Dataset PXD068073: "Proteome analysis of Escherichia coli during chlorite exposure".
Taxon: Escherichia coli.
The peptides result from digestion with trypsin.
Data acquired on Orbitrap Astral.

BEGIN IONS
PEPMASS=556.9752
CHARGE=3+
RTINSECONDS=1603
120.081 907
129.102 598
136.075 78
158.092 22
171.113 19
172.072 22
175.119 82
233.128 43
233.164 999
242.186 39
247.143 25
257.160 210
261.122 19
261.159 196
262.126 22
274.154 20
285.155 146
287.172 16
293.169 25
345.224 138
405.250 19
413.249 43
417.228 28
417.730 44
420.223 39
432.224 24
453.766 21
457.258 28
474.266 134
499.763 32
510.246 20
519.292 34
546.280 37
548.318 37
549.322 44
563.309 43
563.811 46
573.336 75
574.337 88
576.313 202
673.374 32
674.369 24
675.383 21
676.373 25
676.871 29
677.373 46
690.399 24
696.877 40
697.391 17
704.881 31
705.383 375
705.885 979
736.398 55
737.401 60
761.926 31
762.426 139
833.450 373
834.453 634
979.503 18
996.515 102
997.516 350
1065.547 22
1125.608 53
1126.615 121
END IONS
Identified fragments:
  175.119 y1
  345.224 y3
  474.266 y4
  573.336 y5
  287.172 y5++
  736.398 y6
  833.450 y7
  417.228 y7++
  996.515 y8
  676.373 y12++
  704.881 y13++
  261.159 b2
  432.224 b5
  158.092 y1-NH3
  233.164 a2
  172.072 internal GGG
  285.155 internal IGGG
  405.250 internal LKY
  120.081 imm. F
  136.075 imm. Y
  676.871 y12++ 13C
  677.373 y12++ 13C2
ID: FIGGGLKYPYVEGLR 0.99
Calculated monoisotopic mass: 1667.9035 Da; Precursor mass error: +0.1 ppm; Matched intensity: 43%; Protein: Protein-methionine-sulfoxide reductase catalytic subunit MsrP (msrP, Q8XB74); Residues: 195-209; Organism: Escherichia coli; Residues the ladder does not order: F1-I2, L6-K7, G13-L14